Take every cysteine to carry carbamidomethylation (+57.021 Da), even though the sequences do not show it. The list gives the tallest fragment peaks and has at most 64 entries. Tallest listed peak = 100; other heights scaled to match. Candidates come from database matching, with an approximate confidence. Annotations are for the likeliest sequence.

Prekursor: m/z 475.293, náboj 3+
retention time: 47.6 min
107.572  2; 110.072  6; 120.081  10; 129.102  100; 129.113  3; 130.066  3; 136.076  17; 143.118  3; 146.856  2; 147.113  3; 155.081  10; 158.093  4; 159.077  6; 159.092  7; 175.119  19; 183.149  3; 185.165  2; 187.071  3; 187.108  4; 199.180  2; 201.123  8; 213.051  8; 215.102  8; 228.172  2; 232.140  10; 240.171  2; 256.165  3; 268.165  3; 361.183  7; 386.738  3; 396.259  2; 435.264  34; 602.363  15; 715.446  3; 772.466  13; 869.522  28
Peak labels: 175.119 (y1 +R) | 232.140 (y2 +G) | 361.183 (y3 +E) | 602.363 (y5 +KI) | 715.446 (y6 +I) | 772.466 (y7 +G) | 386.738 (y7(2+)) | 869.522 (y8 +P) | 435.264 (y8(2+)) | 228.172 (b2 +VK) | 158.093 (y1-17) | 268.165 (int LPG) | 396.259 (int PGIK) | 129.113 (immonium R)
Ranking:
  VKVDLPGIKIEGR	98%
Calculated mass: 1422.8558 Da
Backbone bonds with an ion: 8 of 12
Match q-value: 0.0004
Neutral mass: 1422.857 Da
Order not shown by the fragments: V1-K2, V3-L5, K9-I10

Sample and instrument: Sample organism: Hyphomicrobium sp. MC8b. The sample: strain: MC8b; material: cells; medium: mineral minimal medium; time: exponential phase; genome: PRJEB40967. The protease here was trypsin. Mass spectrometer used: Q Exactive HF.